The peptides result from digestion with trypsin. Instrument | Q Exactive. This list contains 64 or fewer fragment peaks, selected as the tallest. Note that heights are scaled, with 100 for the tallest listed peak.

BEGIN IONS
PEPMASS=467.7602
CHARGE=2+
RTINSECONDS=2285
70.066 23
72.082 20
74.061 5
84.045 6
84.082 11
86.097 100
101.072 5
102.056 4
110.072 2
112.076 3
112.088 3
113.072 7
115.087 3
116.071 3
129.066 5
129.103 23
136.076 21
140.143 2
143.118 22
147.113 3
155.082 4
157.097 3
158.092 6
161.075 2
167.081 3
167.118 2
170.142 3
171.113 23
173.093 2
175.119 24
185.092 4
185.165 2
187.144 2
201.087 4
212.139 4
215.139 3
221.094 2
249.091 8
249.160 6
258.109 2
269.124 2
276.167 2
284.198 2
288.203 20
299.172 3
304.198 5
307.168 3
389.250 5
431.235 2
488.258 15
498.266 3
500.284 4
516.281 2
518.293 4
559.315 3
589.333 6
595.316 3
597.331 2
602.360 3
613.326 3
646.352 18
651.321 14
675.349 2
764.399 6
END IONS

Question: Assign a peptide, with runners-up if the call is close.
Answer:
  AVIYGAGQR [very strong]

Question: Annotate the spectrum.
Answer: imm(V) = 72.08, imm(Q-NH3) = 84.05, imm(L/I) = 86.10, imm(Q) = 101.07, imm(R-NH3) = 112.09, int GA = 129.07, imm(Y) = 136.08, a2 = 143.12, y1-NH3 = 158.09, b2 = 171.11, y1 = 175.12, int YG = 221.09, b3 = 284.20, y4 = 431.24, y5 = 488.26, y6 = 651.32, y7 = 764.40

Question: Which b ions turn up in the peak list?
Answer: b2 and b3.

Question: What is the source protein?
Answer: ESX-1 secretion system protein EccA1 (eccA1, A0QNI9), residues 141 to 149.